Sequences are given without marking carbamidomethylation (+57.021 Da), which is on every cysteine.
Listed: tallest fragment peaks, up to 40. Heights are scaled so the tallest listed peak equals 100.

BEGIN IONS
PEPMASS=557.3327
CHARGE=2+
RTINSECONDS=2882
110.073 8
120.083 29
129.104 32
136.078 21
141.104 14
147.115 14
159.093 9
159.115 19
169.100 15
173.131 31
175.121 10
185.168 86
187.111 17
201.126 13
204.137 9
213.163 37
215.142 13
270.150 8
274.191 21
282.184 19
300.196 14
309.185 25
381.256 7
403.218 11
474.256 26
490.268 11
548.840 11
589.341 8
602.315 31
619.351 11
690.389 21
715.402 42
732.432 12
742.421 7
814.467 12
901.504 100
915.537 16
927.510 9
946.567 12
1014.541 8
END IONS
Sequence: LVSVLQAPMR (0.99)
Formula: C49H88N14O13S
Calculated mass: 1112.6376 Da
Cleavages seen: 7 of 9
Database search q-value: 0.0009
Source protein: Large ribosomal subunit protein uL10 (rplJ, A0A1D2L463)
Species: Brochothrix thermosphacta
Observed mass: 1112.651 Da
Ion assignments: int(AP-CO) at 141.104, int(VS-CO) at 159.115, int(AP) at 169.100, y_1 at 175.121, a_2 at 185.168, int(VS) at 187.111, b_2 at 213.163, b_3-H2O at 282.184, b_3 at 300.196, b_4-H2O at 381.256, y_3 at 403.218, y_4 at 474.256, y_5 at 602.315, y_6 at 715.402, y_7 at 814.467, y_8 at 901.504

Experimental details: The sample: material: bacterial cells; medium: meat simulation medium; time: exponential growth phase. Digest: trypsin. Spectra were acquired by HCD fragmentation; the instrument was Q Exactive HF-X.